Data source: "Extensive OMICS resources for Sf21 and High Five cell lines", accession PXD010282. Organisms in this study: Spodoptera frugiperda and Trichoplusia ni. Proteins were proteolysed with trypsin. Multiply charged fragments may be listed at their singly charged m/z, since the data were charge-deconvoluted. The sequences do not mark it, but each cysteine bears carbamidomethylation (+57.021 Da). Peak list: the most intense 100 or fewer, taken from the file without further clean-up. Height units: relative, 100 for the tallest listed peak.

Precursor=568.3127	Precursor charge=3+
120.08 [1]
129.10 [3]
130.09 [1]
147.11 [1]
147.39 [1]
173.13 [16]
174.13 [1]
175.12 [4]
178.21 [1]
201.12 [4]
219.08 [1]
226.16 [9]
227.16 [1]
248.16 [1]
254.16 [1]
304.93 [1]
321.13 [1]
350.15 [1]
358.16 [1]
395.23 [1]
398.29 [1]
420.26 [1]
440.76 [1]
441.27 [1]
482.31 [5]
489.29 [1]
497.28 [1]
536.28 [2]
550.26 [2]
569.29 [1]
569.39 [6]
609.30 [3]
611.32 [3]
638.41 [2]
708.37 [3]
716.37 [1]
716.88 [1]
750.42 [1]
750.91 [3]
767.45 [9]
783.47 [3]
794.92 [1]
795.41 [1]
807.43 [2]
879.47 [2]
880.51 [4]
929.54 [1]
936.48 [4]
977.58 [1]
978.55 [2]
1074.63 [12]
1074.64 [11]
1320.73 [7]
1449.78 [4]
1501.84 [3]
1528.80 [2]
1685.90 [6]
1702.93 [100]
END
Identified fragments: 175.12 y1, 482.31 y4, 638.41 y5, 767.45 y6, 1320.73 y11, 1449.78 y12, 254.16 b2, 609.30 b5, 708.37 b6, 807.43 b7, 936.48 b8, 611.32 b10²⁺, 1528.80 b13, 750.42 y6-NH3, 879.47 y7-NH3, 716.37 y12-H2O²⁺, 716.88 y12-NH3²⁺, 794.92 y13-NH3²⁺, 1702.93 precursor
Rank 1: PREPEVVEERPPLR (confident, 99%)
Mods: none
Elemental formula: C74H123N23O23
Calculated monoisotopic mass: 1701.9162 Da
Backbone bonds with an ion: 9 of 13
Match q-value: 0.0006
Protein's organism: Trichoplusia ni
Termini: one end was not made by the enzyme